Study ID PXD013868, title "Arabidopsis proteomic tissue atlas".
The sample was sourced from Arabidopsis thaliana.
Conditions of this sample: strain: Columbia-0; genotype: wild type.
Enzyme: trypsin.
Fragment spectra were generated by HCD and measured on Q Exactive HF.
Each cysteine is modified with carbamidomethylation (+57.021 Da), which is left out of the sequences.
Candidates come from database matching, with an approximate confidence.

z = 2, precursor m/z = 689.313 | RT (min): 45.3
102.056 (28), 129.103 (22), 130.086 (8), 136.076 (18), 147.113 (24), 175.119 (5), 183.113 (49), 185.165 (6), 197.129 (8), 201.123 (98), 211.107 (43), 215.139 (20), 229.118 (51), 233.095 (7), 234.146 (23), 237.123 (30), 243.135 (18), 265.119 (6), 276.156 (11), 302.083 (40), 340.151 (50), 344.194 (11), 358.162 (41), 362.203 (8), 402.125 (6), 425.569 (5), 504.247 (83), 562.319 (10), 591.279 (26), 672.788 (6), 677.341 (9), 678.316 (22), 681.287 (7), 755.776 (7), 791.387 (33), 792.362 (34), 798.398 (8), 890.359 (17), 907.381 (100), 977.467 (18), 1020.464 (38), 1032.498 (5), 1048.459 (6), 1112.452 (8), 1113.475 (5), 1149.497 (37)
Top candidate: EVEIDNSSPMEK
Probability correct: 99%
Not ruled out: none
Chemical formula: C56H92N14O24S; Explained intensity: 69%; Bond coverage: 9 of 11; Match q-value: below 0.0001; Neutral mass: 1376.611 Da; Order not shown by the fragments: E1-V2, P9-M10
Assignments:
102.056	a1
129.103	y1-H2O
130.086	y1-NH3
147.113	y1
201.123	a2
211.107	b2-H2O
215.139	internal-EI-CO
229.118	b2
243.135	internal-EI
276.156	y2
340.151	b3-H2O
358.162	b3
504.247	y4
591.279	y5
678.316	y6
792.362	y7
890.359	y8-NH3
907.381	y8
1020.464	y9
1149.497	y10